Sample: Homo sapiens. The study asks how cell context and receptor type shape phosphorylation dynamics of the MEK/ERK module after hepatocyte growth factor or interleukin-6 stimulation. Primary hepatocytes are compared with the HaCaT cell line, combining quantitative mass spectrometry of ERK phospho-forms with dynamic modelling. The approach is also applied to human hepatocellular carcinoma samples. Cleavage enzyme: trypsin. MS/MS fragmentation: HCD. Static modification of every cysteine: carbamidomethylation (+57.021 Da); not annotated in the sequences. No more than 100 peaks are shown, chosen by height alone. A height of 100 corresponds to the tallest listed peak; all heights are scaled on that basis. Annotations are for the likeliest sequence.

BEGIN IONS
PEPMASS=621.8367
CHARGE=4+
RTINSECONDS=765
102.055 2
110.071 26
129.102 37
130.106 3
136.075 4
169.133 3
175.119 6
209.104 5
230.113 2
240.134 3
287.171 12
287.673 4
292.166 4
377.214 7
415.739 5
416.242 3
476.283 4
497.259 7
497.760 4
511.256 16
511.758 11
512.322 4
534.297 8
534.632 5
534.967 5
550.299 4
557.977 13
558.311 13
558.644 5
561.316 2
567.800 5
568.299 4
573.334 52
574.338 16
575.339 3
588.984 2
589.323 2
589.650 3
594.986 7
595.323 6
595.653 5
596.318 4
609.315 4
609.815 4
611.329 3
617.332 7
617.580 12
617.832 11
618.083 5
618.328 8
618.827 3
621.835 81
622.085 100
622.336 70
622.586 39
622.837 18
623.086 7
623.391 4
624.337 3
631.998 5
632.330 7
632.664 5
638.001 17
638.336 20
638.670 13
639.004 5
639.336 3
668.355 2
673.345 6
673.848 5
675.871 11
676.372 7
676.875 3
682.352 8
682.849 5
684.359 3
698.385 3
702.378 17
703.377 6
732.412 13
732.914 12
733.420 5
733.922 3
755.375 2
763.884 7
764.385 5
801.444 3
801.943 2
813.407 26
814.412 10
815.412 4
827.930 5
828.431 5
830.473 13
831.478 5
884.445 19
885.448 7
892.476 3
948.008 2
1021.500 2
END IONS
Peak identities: 175.119 is y1, 377.214 is y3, 476.283 is y4, 573.334 is y5, 287.171 is y5^2+, 702.378 is y6, 830.473 is y7, 415.739 is y7^2+, 561.316 is y9^2+, 675.871 is y11^2+, 732.412 is y12^2+, 534.297 is y13^3+, 557.977 is y14^3+, 596.318 is y15^3+, 512.322 is b4, 698.385 is b6, 813.407 is b7, 884.445 is b8, 1021.500 is b9, 511.256 is b9^2+, 567.800 is b10^2+, 682.352 is b12^2+, 763.884 is b13^2+, 827.930 is b14^2+, 594.986 is b15^3+, 638.001 is b16^3+, 609.315 is b11-H2O^2+, 673.345 is b12-H2O^2+, 755.375 is b13-NH3^2+, 617.332 is p-H2O^4+, 617.580 is p-NH3^4+, 621.835 is p^4+, 209.104 is internal AH, 230.113 is internal TQ, 292.166 is internal YK, 102.055 is E immonium, 110.071 is H immonium, 136.075 is Y immonium, 287.673 is y5^2+ M+1, 416.242 is y7^2+ M+1, 511.758 is b9^2+ M+1, 534.632 is y13^3+ M+1, 534.967 is y13^3+ M+2, 558.311 is y14^3+ M+1, 558.644 is y14^3+ M+2, 568.299 is b10^2+ M+1, 574.338 is y5 M+1, 575.339 is y5 M+2, 595.323 is b15^3+ M+1, 595.653 is b15^3+ M+2, 609.815 is b11-H2O^2+ M+1, 617.832 is p-NH3^4+ M+1, 618.083 is p-NH3^4+ M+2, 618.328 is p-NH3^4+ M+3, 622.085 is p^4+ M+1, 622.336 is p^4+ M+2, 622.586 is p^4+ M+3, 638.336 is b16^3+ M+1, 638.670 is b16^3+ M+2, 639.004 is b16^3+ M+3, 673.848 is b12-H2O^2+ M+1, 676.372 is y11^2+ M+1, 676.875 is y11^2+ M+2, 682.849 is b12^2+ M+1, 703.377 is y6 M+1, 732.914 is y12^2+ M+1, 733.420 is y12^2+ M+2, 733.922 is y12^2+ M+3, 764.385 is b13^2+ M+1, 814.412 is b7 M+1, 815.412 is b7 M+2, 828.431 is b14^2+ M+1, 831.478 is y7 M+1, 885.448 is b8 M+1
ID: RLLEGEDAHLTQYKKEPVTTR - 99%
Modifications: none
Molecular formula: C108H178N32O35
Calculated mass: 2483.3132 Da
Precursor error: +1.8 ppm
Bonds covered: 14 of 20
Organism: Homo sapiens
Order taken from the database: R1-E4, G5-E6, T11-Q12